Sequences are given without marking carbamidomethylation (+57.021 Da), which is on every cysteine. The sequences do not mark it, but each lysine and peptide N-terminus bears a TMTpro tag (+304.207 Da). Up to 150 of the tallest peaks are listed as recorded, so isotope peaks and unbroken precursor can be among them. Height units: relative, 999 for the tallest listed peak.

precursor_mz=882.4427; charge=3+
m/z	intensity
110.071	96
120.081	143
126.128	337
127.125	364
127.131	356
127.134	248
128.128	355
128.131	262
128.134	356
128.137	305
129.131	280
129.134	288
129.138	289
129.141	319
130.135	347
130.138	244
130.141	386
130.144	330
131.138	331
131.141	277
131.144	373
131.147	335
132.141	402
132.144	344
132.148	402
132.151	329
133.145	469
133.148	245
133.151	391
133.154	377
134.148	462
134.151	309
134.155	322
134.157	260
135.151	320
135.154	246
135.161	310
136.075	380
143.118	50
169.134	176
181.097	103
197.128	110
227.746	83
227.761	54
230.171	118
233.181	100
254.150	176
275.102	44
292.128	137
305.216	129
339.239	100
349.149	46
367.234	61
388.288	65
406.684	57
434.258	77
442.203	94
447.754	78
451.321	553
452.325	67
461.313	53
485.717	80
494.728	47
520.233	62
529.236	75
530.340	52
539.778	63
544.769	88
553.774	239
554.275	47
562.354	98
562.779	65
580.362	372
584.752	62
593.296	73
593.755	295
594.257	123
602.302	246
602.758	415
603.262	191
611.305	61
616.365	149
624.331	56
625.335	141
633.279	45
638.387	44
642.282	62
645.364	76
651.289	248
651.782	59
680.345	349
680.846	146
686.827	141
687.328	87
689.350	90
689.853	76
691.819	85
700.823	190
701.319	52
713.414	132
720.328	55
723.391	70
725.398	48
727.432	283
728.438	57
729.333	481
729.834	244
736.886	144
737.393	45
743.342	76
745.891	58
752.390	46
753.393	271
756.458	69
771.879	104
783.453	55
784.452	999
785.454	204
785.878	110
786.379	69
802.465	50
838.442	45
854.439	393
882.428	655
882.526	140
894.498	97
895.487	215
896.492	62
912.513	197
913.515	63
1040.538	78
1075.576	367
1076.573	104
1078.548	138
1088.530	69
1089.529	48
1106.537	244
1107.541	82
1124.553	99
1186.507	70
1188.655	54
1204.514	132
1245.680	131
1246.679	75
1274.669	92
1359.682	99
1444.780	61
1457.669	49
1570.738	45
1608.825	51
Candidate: RS[Phospho]DSASSEPVGIYQGFEK
Match confidence: 0.80
Could also be: RSDSAS[Phospho]SEPVGIYQGFEK [0.05]; RSDS[Phospho]ASSEPVGIYQGFEK [0.05]
Too few site-determining ions to place the modification firmly.
Protein: Protein kinase C delta type (PRKCD, Q05655) | Residues: 301-318
Annotated peaks, taking the likeliest candidate: 120.081: immonium F | 126.128: tag reporter | 127.125: tag reporter | 127.131: tag reporter | 127.134: tag reporter | 128.128: tag reporter | 128.131: tag reporter | 128.134: tag reporter | 128.137: tag reporter | 129.131: tag reporter | 129.134: tag reporter | 129.138: tag reporter | 129.141: tag reporter | 130.135: tag reporter | 130.138: tag reporter | 130.141: tag reporter | 130.144: tag reporter | 131.138: tag reporter | 131.141: tag reporter | 131.144: tag reporter | 131.147: tag reporter | 132.141: tag reporter | 132.144: tag reporter | 132.148: tag reporter | 132.151: tag reporter | 133.145: tag reporter | 133.148: tag reporter | 133.151: tag reporter | 133.154: tag reporter | 134.148: tag reporter | 134.151: tag reporter | 134.155: tag reporter | 134.157: tag reporter | 135.151: tag reporter | 135.154: tag reporter | 135.161: tag reporter | 136.075: immonium Y | 169.134: int. PV-CO | 197.128: int. PV | 254.150: int. PVG | 292.128: int. YQ | 305.216: tag ion | 349.149: int. YQG | 367.234: int. PVGI | 406.684: b4-H2O²⁺ | 442.203: b5-H2O²⁺ | 447.754: y5-H2O²⁺ | 451.321: y1 | 452.325: y1+i | 461.313: b1 | 485.717: b6-H2O²⁺ | 494.728: b6²⁺ | 529.236: b7-H2O²⁺ | 530.340: b2-H3PO4 | 553.774: b8-H3PO4²⁺ | 554.275: b8-H3PO4²⁺+i | 562.354: y2-H2O | 580.362: y2 | 593.755: b8-H2O²⁺ | 594.257: b8-H2O²⁺+i | 602.302: b9-H3PO4²⁺ | 602.758: b8²⁺ | 603.262: b8²⁺+i | 642.282: b9-H2O²⁺ | 645.364: b3-H3PO4 | 651.289: b9²⁺ | 680.345: b11-H3PO4²⁺ | 680.846: b11-H3PO4²⁺+i | 691.819: b10-H2O²⁺ | 700.823: b10²⁺ | 701.319: b10²⁺+i | 720.328: b11-H2O²⁺ | 727.432: y3 | 728.438: y3+i | 729.333: b11²⁺ | 729.834: b11²⁺+i | 736.886: b12-H3PO4²⁺ | 737.393: b12-H3PO4²⁺+i | 743.342: b3 | 784.452: y4 | 785.454: y4+i | 785.878: b12²⁺ | 786.379: b12²⁺+i | 894.498: y5-H2O | 895.487: y5-NH3 | 896.492: y5-NH3+i | 912.513: y5 | 913.515: y5+i | 1075.576: y6 | 1076.573: y6+i | 1106.537: b8-H3PO4 | 1107.541: b8-H3PO4+i | 1186.507: b8-H2O | 1188.655: y7 | 1204.514: b8 | 1245.680: y8 | 1246.679: y8+i | 1359.682: b11-H3PO4 | 1457.669: b11 | 1570.738: b12

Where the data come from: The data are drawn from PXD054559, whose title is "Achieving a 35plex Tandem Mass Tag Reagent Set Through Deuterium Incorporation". The sample comes from Homo sapiens. Conditions of this sample: material: cells. Proteins were proteolysed with trypsin. Fragmentation: HCD.